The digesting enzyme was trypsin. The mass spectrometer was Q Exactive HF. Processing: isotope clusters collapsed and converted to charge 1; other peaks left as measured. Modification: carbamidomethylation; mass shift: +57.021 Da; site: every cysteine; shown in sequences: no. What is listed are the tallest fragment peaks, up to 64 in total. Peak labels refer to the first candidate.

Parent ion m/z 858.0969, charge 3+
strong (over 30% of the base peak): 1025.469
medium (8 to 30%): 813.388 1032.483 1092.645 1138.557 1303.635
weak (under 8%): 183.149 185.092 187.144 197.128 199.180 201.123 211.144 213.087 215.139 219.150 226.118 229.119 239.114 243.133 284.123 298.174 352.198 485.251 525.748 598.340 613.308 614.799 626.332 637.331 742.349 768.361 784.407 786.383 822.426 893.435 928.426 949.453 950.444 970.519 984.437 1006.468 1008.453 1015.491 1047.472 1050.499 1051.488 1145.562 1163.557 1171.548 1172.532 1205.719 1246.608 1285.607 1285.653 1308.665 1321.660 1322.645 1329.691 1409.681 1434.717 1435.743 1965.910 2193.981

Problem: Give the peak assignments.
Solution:
  613.308 y4
  742.349 y5 +E
  813.388 y6 +A
  928.426 y7 +D
  1025.469 y8 +P
  1138.557 y9 +I
  626.332 y10²⁺ +L
  1308.665 y11 +G
  1409.681 y12 +T
  239.114 b2 +TH
  352.198 b3 +I
  786.383 b7
  949.453 b8 +Y
  1050.499 b9 +T
  525.748 b9²⁺
  1163.557 b10 +L
  1321.660 b12 +TG
  1434.717 b13 +L
  1008.453 y8-NH3
  637.331 b6-H2O
  768.361 b7-H2O
  1032.483 b9-H2O
  1145.562 b10-H2O
  1246.608 b11-H2O
  1303.635 b12-H2O
  183.149 internal IP-CO
  185.092 internal PD-CO
  187.144 internal IT-CO
  197.128 internal IT-H2O
  211.144 internal IP
  213.087 internal PD
  215.139 internal IT
  284.123 internal PDA

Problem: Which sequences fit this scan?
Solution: THITTTMYTLTGLIPDAEYQFR
ID confidence: confident

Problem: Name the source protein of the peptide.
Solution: Titin isoform X1 (ttn.2, A0AC58GHF7), residues 29078 to 29099.